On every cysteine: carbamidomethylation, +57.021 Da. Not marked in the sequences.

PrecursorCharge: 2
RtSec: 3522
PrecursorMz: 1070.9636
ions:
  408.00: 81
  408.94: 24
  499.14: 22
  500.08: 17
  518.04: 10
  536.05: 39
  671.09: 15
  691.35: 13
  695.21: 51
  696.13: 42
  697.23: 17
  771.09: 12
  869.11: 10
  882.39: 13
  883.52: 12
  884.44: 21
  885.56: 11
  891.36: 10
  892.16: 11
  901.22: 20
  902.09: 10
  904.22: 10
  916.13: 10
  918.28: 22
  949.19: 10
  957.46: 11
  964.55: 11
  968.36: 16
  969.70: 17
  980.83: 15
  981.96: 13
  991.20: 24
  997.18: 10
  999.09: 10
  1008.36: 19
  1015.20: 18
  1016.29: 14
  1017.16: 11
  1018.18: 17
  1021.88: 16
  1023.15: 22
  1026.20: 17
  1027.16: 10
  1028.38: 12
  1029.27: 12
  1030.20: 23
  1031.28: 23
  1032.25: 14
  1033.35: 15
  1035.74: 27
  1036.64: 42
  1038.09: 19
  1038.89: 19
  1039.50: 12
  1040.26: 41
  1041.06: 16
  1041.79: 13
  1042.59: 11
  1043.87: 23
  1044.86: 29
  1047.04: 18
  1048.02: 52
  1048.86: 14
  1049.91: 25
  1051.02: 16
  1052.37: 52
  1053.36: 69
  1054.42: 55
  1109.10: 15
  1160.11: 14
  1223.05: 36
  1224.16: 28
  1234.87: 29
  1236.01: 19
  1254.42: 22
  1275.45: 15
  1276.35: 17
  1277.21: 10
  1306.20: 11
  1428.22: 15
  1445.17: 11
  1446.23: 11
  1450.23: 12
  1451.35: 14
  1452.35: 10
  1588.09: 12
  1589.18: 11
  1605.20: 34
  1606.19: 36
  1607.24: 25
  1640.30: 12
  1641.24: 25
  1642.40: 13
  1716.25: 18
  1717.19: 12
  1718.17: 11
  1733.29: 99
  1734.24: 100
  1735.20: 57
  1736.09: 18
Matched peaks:
408.00: y(3)+ +PEY
536.05: y(4)+ +Q
1223.05: y(10)+
918.28: b(8)+
518.04: y(4)-H2O+
901.22: b(8)-NH3+
1015.20: b(9)-NH3+
408.94: y(3)+ isotope
902.09: b(8)-NH3+ isotope
1016.29: b(9)-NH3+ isotope
1224.16: y(10)+ isotope
Likeliest peptide: NEEGNFNLNQM[Oxidation]NAIQPEY
Chance of being right: 0.90
Chemical formula: C90H133N25O34S
Theoretical neutral mass: 2139.9167 Da
Error: -1.9 ppm
Share of listed intensity explained: 14%
Cleavages seen: 3 of 17
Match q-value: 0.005

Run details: Peptides were produced with trypsin as the protease. Frag. method: CID. Low-resolution MS/MS; allow 0.5 m/z on fragment masses.